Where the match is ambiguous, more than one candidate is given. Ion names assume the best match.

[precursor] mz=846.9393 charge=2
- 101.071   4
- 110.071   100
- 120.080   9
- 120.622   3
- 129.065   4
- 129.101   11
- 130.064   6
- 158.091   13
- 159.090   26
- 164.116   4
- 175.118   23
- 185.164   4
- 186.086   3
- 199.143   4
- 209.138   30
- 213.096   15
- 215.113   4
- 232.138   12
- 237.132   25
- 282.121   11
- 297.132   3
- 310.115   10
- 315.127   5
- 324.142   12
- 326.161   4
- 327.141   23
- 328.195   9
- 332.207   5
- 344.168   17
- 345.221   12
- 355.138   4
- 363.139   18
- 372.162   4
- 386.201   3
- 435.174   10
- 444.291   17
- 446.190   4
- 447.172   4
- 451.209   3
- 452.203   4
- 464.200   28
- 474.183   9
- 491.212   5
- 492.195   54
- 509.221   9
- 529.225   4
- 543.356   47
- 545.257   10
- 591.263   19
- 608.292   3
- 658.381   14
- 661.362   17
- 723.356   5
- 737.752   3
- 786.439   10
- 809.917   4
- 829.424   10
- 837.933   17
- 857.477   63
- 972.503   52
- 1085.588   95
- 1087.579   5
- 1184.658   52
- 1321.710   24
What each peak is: no ion series assigned
Best hit: unassigned
Observed mass: 1691.864 Da

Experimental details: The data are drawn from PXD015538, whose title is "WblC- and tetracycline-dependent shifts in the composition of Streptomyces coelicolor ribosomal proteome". Sample from Streptomyces coelicolor A3(2). YEME cultures treated with 0.25 µg/ml tetracycline for 2 h; 70S ribosomes purified by sucrose gradient, urea denatured, reduced, alkylated, trypsin digested, C18 cleaned; nanoLC C18 100 min gradient, Q Exactive HCD, label-free quantification in MaxQuant. Sample conditions: strain: A3(2); material: 70S ribosome fraction; genotype: wblC deletion mutant; treatment: tetracycline; dose: 0.25 µg/ml; time: 2 h. Digestion was done with trypsin. The peptide ions were fragmented by HCD; the mass spectrometer was Q Exactive.